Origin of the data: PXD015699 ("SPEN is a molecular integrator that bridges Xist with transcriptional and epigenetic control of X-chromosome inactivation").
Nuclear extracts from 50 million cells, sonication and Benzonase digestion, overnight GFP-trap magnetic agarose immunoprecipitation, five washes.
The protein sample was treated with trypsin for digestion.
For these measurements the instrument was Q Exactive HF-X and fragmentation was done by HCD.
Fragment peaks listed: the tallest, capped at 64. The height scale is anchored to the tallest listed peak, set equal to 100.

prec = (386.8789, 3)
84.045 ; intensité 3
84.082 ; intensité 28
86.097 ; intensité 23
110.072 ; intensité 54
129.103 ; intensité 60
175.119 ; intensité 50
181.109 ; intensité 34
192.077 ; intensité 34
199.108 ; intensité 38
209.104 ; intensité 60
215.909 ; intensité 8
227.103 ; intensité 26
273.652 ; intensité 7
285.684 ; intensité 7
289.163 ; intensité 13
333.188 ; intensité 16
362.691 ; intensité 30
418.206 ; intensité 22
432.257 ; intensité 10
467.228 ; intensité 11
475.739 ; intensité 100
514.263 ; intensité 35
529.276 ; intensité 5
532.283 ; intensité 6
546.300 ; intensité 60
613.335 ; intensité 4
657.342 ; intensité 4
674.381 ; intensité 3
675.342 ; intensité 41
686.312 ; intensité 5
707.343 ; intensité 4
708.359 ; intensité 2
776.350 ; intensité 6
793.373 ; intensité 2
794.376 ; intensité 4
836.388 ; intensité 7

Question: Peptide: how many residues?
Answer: 9 residues.

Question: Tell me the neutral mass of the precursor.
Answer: 1157.615 Da, calculated as (m/z − 1.00728) × 3.

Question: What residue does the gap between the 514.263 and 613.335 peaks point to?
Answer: That is a gap of 99.072, so it matches valine (V) (residue mass 99.068).

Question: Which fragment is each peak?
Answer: [(84.045, "imm E-H2O"), (84.082, "imm K-NH3"), (86.097, "imm L/I"), (175.119, "y1"), (273.652, "y4++"), (289.163, "y2"), (418.206, "y3"), (514.263, "b4"), (529.276, "y4-NH3"), (546.300, "y4"), (613.335, "b5")]

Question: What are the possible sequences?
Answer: IREDVKENR
Confidence in the match: 0.99

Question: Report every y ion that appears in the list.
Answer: y1, y2, y3 and y4.

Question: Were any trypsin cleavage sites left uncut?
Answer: 2 left uncut: after R2 and K6.

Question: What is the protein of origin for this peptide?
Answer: M-phase phosphoprotein 8 (Mphosph8, Q3TYA6), residues 243 to 251.